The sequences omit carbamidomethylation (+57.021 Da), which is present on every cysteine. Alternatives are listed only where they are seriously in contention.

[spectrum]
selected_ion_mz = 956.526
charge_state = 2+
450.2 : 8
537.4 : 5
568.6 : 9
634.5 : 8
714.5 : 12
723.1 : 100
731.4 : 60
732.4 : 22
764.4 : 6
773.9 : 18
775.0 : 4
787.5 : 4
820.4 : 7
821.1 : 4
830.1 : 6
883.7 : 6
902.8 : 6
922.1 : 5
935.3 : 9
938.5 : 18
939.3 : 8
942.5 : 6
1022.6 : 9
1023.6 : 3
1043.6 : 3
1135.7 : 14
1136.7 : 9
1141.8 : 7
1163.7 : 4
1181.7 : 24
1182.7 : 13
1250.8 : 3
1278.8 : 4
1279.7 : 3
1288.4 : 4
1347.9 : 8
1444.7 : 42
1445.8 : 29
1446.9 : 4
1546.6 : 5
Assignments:
m/z 731.4: y7
m/z 1022.6: y10 +GPH
m/z 1135.7: y11 +L
m/z 568.6: y11 2+
m/z 1347.9: y13 +PD
m/z 1444.7: y14 +P
m/z 723.1: y14 2+
m/z 773.9: y15 2+ +T
m/z 830.1: y16 2+ +L
m/z 1181.7: b12
m/z 1278.8: b13 +P
m/z 450.2: b5-H2O
m/z 1163.7: b12-H2O
m/z 732.4: y7 isotope
m/z 1023.6: y10 isotope
m/z 1136.7: y11 isotope
m/z 1182.7: b12 isotope
m/z 1279.7: b13 isotope
m/z 1445.8: y14 isotope
Sequence: (+26.02)-AGVLTPPDLGPHPPPPAPR
Certainty: fair, 80%
Other possibilities: none of these (speculative, 20%)
Precursor neutral mass: 1911.037 Da

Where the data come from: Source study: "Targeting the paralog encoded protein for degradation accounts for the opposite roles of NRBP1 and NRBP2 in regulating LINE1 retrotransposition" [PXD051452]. The sample material stems from Homo sapiens. Recorded for this sample: strain: MCF-7; material: cells; extract: immunoprecipitate, in-gel trypsin digest. Protease: trypsin. Fragment masses are of low resolution, good to about 0.5 m/z.